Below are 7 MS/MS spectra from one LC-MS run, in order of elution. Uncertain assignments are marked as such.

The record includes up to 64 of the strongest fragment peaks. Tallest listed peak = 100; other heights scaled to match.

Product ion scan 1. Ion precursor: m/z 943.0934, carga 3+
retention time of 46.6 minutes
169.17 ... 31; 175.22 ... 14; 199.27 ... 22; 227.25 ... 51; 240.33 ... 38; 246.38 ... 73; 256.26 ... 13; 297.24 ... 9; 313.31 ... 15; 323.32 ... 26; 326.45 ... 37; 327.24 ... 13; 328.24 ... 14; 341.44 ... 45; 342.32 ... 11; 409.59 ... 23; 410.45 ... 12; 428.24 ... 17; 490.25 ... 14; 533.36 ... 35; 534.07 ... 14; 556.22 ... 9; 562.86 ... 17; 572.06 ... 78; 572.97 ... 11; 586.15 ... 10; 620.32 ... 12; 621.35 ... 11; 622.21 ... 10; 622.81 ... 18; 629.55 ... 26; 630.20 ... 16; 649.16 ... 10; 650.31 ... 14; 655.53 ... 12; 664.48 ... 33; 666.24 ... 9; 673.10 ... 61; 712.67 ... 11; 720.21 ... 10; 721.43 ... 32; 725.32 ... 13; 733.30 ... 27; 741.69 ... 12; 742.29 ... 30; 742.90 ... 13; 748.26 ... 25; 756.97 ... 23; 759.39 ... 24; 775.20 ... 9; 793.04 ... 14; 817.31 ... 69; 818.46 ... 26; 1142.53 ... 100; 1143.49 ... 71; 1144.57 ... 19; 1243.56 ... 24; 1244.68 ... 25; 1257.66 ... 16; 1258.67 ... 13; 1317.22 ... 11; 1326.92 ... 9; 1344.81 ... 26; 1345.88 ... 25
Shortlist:
* DSSSRPETGPNESPAATPEVPTEEDAR at M+1 (more likely than not)
* DSSSRPETGPN[Deamidated]ESPAATPEVPTEEDAR (less likely)
Species: Mus musculus | Observed mass: 2826.258 Da (M+1 peak)
Assignments, taking the likeliest candidate: y1 = 175.22 | y2 = 246.38 | y4 = 490.25 | b5 = 533.36 | y10²⁺ = 572.06 | b12²⁺ = 629.55 | b6 = 630.20 | b13²⁺ = 673.10 | y6 = 720.21 | b14²⁺ = 721.43 | y14²⁺ or b7-NH3 = 742.29 | b15²⁺ = 756.97 | b7 = 759.39 | y7 = 817.31 | y7 iso1 = 818.46 | y10 = 1142.53 | y10 iso1 = 1143.49 | y11 = 1243.56 | b12 = 1257.66 | b12 iso1 = 1258.67 | b26²⁺ = 1326.92 | b13 = 1344.81 | b13 iso1 = 1345.88

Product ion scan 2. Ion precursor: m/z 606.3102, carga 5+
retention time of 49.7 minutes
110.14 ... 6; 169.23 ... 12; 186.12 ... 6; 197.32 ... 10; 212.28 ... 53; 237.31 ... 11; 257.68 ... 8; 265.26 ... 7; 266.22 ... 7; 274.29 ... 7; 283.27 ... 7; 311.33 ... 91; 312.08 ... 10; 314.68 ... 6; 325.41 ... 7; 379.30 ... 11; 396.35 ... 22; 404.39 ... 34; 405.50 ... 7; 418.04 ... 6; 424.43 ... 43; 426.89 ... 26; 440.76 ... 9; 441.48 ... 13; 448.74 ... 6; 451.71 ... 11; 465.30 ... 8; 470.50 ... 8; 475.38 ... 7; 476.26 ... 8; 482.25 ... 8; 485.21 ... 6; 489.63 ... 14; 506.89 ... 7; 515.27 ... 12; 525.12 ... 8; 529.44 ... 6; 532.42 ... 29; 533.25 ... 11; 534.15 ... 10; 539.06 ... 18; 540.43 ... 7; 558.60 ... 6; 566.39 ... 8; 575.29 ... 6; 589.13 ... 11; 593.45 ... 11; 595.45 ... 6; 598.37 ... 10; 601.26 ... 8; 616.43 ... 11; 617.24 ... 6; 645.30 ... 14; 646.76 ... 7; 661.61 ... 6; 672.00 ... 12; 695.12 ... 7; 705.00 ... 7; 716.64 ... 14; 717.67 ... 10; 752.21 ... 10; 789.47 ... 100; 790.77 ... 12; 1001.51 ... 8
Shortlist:
* VHKEDDGVPVIC[Carbamidomethyl]QVEHPAVTGNLQTQR at M+1 (less likely)
Observed mass: 3026.515 Da (M+1 peak)
Assignments: imm H = 110.14 | b2 = 237.31 | y3 = 404.39 | y3 iso1 = 405.50 | b8²⁺ = 440.76 | b9²⁺ = 489.63 | y4 = 532.42 | y4 iso1 = 533.25 | b10²⁺ = 539.06 | b11²⁺ = 595.45 | y5 or y17-H2O³⁺ = 645.30 | y12²⁺ = 661.61 | y19³⁺ = 716.64

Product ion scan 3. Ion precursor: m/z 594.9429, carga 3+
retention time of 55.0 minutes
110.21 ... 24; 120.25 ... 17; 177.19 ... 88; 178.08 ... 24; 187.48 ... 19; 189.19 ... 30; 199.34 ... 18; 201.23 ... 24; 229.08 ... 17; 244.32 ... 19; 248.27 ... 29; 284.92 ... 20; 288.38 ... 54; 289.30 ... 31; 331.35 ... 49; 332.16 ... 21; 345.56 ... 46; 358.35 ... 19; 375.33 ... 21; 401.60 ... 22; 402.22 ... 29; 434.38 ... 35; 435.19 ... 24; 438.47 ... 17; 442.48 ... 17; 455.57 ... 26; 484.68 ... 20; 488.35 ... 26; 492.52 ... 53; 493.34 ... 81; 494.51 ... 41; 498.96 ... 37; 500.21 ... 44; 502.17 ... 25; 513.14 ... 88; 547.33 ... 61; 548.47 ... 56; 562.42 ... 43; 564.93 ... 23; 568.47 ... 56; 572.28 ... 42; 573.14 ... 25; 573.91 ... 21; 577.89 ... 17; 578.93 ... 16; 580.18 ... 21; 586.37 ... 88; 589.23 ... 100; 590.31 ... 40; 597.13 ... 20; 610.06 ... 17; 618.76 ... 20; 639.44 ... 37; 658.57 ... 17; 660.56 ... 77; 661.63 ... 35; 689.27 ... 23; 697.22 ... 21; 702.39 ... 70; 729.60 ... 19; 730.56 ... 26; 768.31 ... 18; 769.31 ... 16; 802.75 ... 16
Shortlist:
* N[Deamidated]GC[Carbamidomethyl]RPYC[Carbamidomethyl]DVLIGETK (highly likely)
Species: Mus musculus | Observed mass: 1781.807 Da | Order not shown by the fragments: N1-C3, R4-P5, G12-E13, T14-K15
Assignments: y2 = 248.27 | b6²⁺ = 375.33 | y4 = 434.38 | b7²⁺ = 455.57 | y12³⁺ = 484.68 | b8²⁺ = 513.14 | y5 = 547.33 | b9²⁺ = 562.42 | b5 = 586.37 | parent-H2O³⁺ = 589.23 | b10-H2O²⁺ = 610.06 | b10²⁺ = 618.76 | y6 = 660.56 | y6 iso1 = 661.63 | b13²⁺ = 768.31

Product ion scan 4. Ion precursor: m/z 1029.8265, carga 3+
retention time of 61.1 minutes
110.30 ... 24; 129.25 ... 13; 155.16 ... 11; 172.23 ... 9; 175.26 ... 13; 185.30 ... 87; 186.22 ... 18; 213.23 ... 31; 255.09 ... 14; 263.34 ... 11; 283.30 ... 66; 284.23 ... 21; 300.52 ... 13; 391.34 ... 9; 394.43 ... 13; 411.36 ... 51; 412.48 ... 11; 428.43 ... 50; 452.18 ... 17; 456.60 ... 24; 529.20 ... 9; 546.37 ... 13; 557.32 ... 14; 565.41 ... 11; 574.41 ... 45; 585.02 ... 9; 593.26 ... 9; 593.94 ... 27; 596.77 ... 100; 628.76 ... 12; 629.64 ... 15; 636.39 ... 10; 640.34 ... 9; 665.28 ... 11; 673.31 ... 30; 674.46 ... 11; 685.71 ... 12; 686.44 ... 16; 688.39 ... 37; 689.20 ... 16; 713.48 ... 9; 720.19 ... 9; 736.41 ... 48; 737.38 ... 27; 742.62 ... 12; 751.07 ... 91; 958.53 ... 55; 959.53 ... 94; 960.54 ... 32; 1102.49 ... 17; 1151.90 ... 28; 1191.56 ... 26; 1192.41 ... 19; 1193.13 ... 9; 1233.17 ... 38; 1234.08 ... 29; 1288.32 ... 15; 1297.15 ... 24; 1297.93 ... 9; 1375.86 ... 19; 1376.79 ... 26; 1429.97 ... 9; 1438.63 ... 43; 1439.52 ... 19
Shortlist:
* VLPGQQYVYVLHANEPSPGEGDSN[Deamidated]C[Carbamidomethyl]VTR (about even)
* VLPGQQYVYVLHAN[Deamidated]EPSPGEGDSNC[Carbamidomethyl]VTR (less likely)
Observed mass: 3086.458 Da
Assignments, taking the likeliest candidate: imm H = 110.30 | y1 = 175.26 | a2 = 185.30 | b2 = 213.23 | b10²⁺ = 574.41 | y11²⁺ = 596.77 | y12²⁺ = 640.34 | y26³⁺ = 959.53 | y20²⁺ = 1102.49 | y21²⁺ = 1151.90 | y22²⁺ = 1233.17 | y23-H2O²⁺ = 1288.32 | y23²⁺ = 1297.15 | y13 = 1376.79 | y26²⁺ = 1438.63

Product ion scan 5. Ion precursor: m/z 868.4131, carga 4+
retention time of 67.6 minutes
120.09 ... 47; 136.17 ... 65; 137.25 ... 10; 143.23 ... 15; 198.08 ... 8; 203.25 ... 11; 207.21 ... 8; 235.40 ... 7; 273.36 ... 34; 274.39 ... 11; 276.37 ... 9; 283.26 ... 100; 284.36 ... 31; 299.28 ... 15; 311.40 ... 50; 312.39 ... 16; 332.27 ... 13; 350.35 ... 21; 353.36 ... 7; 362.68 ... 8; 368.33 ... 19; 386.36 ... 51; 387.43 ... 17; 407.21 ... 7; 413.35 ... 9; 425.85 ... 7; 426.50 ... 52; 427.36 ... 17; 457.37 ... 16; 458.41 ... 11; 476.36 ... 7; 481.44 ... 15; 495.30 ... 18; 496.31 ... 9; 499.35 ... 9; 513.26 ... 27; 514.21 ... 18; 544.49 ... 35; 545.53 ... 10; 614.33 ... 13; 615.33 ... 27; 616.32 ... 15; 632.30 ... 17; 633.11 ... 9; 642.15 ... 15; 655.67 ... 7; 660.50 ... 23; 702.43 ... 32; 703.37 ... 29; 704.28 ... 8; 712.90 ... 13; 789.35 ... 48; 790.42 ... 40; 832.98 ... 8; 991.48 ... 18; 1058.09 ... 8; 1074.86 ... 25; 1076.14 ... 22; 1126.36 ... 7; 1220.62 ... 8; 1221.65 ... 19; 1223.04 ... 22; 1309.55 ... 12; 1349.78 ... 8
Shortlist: unknown
Observed mass: 3469.623 Da

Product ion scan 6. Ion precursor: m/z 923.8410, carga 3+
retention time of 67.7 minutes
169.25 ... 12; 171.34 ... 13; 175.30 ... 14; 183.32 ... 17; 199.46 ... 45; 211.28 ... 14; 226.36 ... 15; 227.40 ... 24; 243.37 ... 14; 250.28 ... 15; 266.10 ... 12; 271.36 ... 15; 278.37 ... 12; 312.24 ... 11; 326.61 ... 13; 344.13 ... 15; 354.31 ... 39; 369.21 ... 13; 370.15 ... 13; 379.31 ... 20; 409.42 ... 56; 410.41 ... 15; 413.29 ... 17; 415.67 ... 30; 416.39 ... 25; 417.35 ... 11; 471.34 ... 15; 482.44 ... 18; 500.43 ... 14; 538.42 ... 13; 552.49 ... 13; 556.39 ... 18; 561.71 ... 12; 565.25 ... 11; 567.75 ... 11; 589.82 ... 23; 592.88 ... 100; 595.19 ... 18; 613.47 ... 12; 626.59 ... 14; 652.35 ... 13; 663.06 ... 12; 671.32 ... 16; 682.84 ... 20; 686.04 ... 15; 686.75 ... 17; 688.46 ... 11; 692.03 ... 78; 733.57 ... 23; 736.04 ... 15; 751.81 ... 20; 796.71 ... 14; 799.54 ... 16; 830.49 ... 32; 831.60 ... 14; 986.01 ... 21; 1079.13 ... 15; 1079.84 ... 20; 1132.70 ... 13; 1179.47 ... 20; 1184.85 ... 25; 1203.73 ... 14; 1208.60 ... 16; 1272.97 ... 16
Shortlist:
* LLEGSLGEPAPLPLPTPQQ[Deamidated]PPAGVPHR (about even)
* LLEGSLGEPAPLPLPTPQ[Deamidated]QPPAGVPHR (about even)
Species: Mus musculus | Observed mass: 2768.501 Da
Assignments, taking the likeliest candidate: y1 = 175.30 | a2 = 199.46 | b2 = 227.40 | y2 = 312.24 | y3 = 409.42 | y3 iso1 = 410.41 | b4 = 413.29 | b5-H2O = 482.44 | b5 = 500.43 | y11²⁺ = 592.88 | b6 = 613.47 | y13²⁺ = 692.03 | y7 = 733.57 | b8 = 799.54 | y8 = 830.49 | y8 iso1 = 831.60 | y21²⁺ = 1079.13 | y23²⁺ = 1179.47 | y11 = 1184.85

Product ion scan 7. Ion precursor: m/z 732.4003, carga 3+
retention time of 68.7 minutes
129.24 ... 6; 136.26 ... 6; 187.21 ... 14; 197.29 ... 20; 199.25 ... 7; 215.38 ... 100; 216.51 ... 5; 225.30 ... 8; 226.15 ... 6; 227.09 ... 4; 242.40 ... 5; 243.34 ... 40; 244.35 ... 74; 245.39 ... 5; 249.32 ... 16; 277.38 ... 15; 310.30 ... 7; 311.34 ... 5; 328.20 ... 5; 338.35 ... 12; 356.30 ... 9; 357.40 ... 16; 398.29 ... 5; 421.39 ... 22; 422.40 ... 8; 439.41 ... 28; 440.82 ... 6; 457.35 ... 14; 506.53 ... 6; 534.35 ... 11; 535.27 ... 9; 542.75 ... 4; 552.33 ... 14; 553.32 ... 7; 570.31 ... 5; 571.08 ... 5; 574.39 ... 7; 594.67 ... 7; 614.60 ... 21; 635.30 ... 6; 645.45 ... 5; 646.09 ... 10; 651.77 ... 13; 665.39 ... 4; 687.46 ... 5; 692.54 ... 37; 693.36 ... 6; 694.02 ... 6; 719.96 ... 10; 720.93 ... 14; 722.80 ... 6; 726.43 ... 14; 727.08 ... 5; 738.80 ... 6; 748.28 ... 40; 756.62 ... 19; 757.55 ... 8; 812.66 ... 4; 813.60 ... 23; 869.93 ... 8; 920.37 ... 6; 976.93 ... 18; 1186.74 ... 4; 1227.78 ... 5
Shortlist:
* EILTLLQGVHQGTGFQ[Deamidated]DIPK (about even)
* EILTLLQGVHQGTGFQDIPK at M+1 (less likely)
* EILTLLQ[Deamidated]GVHQGTGFQDIPK (less likely)
Species: Mus musculus | Observed mass: 2194.179 Da
Assignments, taking the likeliest candidate: y1-H2O = 129.24 | a2 = 215.38 | b2-H2O = 225.30 | b2 = 243.34 | y2 = 244.35 | b3-H2O = 338.35 | b3 = 356.30 | y3 = 357.40 | b4-H2O = 439.41 | b4 = 457.35 | b5 = 570.31 | b12²⁺ = 645.45 | y13²⁺ = 692.54 | y6 = 748.28 | y15²⁺ = 813.60 | y16²⁺ = 869.93 | b18²⁺ = 976.93

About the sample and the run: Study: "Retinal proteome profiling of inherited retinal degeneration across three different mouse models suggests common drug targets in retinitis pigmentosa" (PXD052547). Taxonomy: Mus musculus. The sample: material: retina; genotype: RhoP23H/WT heterozygous; health: retinitis pigmentosa model (autosomal dominant). The protease used was trypsin. Instrument: Orbitrap Fusion Lumos (fragmentation by HCD). Fragment tolerance: 0.5 m/z.